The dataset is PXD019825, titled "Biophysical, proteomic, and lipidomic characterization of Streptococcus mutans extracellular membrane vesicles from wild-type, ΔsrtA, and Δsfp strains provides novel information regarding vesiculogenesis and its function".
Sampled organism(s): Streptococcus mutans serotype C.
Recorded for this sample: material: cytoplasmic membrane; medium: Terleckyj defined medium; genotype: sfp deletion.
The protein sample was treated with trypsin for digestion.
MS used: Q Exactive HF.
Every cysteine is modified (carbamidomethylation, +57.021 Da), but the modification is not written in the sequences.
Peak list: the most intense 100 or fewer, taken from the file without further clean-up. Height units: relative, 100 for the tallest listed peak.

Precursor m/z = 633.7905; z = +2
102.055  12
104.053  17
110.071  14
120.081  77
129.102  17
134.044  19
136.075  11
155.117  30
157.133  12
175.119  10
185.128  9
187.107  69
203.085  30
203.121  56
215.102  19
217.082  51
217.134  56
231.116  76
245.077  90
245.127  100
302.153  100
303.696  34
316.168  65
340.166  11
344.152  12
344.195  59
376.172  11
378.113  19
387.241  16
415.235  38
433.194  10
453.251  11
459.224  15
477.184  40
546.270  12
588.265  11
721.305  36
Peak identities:
134.044,y1 +D
378.113,y3 +N(+0.98)E
477.184,y4 +V
721.305,y6 +PF
231.116,b2 +VM
302.153,b3 +A
415.235,b4 +L
546.270,b5 +M
245.077,y2-H2O
203.121,a2
387.241,a4
157.133,AL-CO internal
185.128,AL internal
187.107,VN(+0.98)-CO internal
203.085,MA internal
215.102,VN(+0.98) internal
217.134,PF-CO internal
245.127,PF internal
316.168,MAL internal
344.195,PFV internal
459.224,PFVN(+0.98) internal
588.265,PFVN(+0.98)E internal
102.055,immonium E
104.053,immonium M
120.081,immonium F
Proposed sequence: VMALMPFVN(+0.98)ED
Match probability: 99%
Modifications: deamidation on N9; Molecular formula: C56H87N11O18S2; Monoisotopic mass: 1265.5672 Da; Precursor error: -0.6 ppm; Backbone bonds with an ion: 7 of 10; From protein: Small ribosomal subunit protein bS18 (rpsR, P66474); Residues: 69-79; Precursor neutral mass: 1265.566 Da